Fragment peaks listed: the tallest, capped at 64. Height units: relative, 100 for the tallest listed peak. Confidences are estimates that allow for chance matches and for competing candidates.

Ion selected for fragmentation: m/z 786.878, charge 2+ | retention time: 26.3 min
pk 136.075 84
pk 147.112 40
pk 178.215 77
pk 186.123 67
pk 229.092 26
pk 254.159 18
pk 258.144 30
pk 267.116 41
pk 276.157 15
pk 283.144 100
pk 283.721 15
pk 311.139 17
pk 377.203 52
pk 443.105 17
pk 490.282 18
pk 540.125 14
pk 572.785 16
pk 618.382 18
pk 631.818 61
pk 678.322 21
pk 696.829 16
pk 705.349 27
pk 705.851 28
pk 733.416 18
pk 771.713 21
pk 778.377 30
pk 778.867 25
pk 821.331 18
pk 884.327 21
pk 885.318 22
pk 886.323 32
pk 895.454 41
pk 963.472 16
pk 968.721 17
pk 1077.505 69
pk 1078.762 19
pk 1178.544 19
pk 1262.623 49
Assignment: YFGKNDDDKLTEK (0.99)
Modified residues: none; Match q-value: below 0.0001
Peak assignments:
a2	283.144
Y immonium	136.075
y9	1077.505
int. GK	186.123
y11++	631.818
y3	377.203
y11	1262.623
y1	147.112
precursor-NH3++	778.377
y2-H2O	258.144
y12++ isotope	705.851
y12++	705.349
b10-H2O	1178.544
y4	490.282
y6	733.416
y5	618.382
b2	311.139
y12-NH3++	696.829
y8	963.472
y2	276.157

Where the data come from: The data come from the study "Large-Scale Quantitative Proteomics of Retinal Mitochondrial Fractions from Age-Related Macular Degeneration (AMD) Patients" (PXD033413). Taxon: Homo sapiens. Recorded for this sample: material: retinal pigment epithelium, organelle-enriched fraction; clinical group: early AMD (Minnesota Grading System stage 2). Protein digestion was performed with trypsin. Run on Orbitrap Fusion Lumos.